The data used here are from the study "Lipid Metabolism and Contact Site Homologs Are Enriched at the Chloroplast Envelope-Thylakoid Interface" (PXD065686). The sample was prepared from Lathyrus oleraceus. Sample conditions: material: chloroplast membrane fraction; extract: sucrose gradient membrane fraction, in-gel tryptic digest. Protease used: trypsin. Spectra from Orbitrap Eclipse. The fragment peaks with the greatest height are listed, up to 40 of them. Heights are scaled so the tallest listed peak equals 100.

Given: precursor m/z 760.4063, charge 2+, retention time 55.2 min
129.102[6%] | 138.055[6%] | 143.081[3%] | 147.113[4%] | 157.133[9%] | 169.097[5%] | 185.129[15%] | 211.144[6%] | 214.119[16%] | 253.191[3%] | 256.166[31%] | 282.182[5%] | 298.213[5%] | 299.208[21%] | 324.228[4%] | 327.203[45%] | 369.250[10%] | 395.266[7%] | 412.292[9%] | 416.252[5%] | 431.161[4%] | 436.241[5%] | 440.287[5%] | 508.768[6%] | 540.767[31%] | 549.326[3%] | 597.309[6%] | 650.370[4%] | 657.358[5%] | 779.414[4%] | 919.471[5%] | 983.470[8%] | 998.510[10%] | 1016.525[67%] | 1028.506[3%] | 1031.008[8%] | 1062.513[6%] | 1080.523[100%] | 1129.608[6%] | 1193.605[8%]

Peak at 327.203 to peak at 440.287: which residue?
It works out to 113.084, which fits leucine or isoleucine (L/I) (residue mass 113.084).

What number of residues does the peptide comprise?
A total of 15 residues.

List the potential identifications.
1) IAAALPGM[Oxidation]ETLSTTK: near certain

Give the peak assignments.
m/z 129.102: y(1)-H2O
m/z 143.081: internal AA
m/z 147.113: y(1)
m/z 157.133: a(2)
m/z 185.129: b(2)
m/z 211.144: internal LP
m/z 214.119: internal AAA
m/z 256.166: b(3)
m/z 282.182: internal ALP
m/z 299.208: a(4)
m/z 327.203: b(4)
m/z 412.292: a(5)
m/z 431.161: internal PGM[Oxidation]E
m/z 436.241: y(4)
m/z 440.287: b(5)
m/z 508.768: y(10)-CH4SO++
m/z 540.767: y(10)++
m/z 549.326: y(5)
m/z 597.309: y(11)++
m/z 650.370: y(6)
m/z 779.414: y(7)
m/z 919.471: y(9)-CH4SO
m/z 983.470: y(9)
m/z 1016.525: y(10)-CH4SO
m/z 1062.513: y(10)-H2O
m/z 1080.523: y(10)
m/z 1129.608: y(11)-CH4SO
m/z 1193.605: y(11)